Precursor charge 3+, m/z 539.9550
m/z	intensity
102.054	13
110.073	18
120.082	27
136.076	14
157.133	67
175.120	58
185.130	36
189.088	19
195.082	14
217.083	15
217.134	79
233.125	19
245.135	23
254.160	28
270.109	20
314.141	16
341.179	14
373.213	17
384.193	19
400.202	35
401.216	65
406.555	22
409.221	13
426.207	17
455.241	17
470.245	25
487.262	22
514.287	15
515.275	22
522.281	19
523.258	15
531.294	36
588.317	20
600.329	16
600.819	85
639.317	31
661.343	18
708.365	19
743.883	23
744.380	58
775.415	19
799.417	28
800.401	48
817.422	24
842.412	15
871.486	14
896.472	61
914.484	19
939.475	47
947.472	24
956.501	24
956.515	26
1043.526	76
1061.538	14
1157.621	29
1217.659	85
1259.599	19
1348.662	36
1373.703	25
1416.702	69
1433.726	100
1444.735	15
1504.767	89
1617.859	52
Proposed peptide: LASEPFPYRRPER (very strong)
Molecular formula: C73H112N22O20 | Explained intensity: 54% | Backbone bonds with an ion: 6 of 12 | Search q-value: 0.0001 | Organism: Oryctolagus cuniculus | Residues whose order the peaks leave open: S3-F6, P7-R9, P11-E12
Annotation: y1 = 175.120 | y3 = 401.216 | y7++ = 487.262 | y11 = 1433.726 | y12 = 1504.767 | b2 = 185.130 | b9 = 1061.538 | b10 = 1217.659 | y3-NH3 = 384.193 | y7-NH3 = 956.501 | y11-NH3 = 1416.702 | y11-H2O++ = 708.365 | y12-H2O++ = 743.883 | y12-NH3++ = 744.380 | b9-H2O = 1043.526 | b10-H2O++ = 600.329 | b10-NH3++ = 600.819 | a2 = 157.133 | p = 1617.859 | internal-SE-CO = 189.088 | internal-SE = 217.083 | internal-RP = 254.160 | internal-PFPYR = 661.343 | imm E = 102.054 | imm F = 120.082 | imm Y = 136.076

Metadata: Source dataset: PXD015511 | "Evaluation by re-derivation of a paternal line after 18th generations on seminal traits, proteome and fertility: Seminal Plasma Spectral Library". Sample source (organism): Oryctolagus cuniculus. The sample: strain: paternal line R; material: seminal plasma; extract: 1D SDS-PAGE gel slices, in-gel trypsin digest. Protease used: trypsin. The measurements were made on TripleTOF 5600.